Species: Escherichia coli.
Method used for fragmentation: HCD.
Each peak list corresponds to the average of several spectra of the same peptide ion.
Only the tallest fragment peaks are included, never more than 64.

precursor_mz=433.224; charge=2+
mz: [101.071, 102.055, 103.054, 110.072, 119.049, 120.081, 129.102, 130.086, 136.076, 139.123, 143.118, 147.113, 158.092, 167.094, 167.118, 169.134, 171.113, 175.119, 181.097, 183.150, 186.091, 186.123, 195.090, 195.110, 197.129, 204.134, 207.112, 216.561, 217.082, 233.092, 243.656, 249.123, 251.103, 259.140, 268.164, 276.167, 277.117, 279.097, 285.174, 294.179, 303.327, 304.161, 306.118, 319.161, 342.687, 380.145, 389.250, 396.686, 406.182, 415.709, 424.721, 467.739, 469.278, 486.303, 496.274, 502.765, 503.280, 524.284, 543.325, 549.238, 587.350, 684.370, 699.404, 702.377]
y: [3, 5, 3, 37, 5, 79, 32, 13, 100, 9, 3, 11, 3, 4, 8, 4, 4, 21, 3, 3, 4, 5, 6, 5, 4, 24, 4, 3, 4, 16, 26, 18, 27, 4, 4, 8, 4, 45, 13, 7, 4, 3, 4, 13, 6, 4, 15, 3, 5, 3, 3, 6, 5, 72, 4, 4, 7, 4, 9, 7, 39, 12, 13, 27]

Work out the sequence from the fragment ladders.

The 2+ precursor ion, m/z 433.224, has neutral mass 864.433 Da.

y-ion ladder, read starting at the C-terminus, from H2O plus a proton (19.018):
y1 175.119: +156.101 = R
y2 276.167: +101.048 = T
y3 389.250: +113.083 = L/I
y4 486.303: +97.053 = P
y5 587.350: +101.047 = T
y6 702.377: +115.027 = D
Gap between the last y ion and the whole peptide (MH+): 163.06 = Y

We read the b series from the N-terminus, starting from a proton (1.007):
b2 279.097: +278.090 = a gap consistent with D + Y, or F + M, or M + M(+15.99)
b3 380.145: +101.048 = T

Assigned peptide YDTPITR, theoretical mass 864.434 Da. The mass differences alone cannot distinguish L from I.

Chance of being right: 0.99
Annotated peaks: 136.076 -> imm. Y, 158.092 -> y(1)-NH3+, 175.119 -> y(1)+, 217.082 -> internal DT, 243.656 -> y(4)++, 251.103 -> a(2)+, 259.140 -> y(2)-NH3+, 276.167 -> y(2)+, 279.097 -> b(2)+, 285.174 -> y(5)-H2O++, 294.179 -> y(5)++, 342.687 -> y(6)-H2O++, 380.145 -> b(3)+, 389.250 -> y(3)+, 469.278 -> y(4)-NH3+, 486.303 -> y(4)+, 587.350 -> y(5)+, 684.370 -> y(6)-H2O+, 702.377 -> y(6)+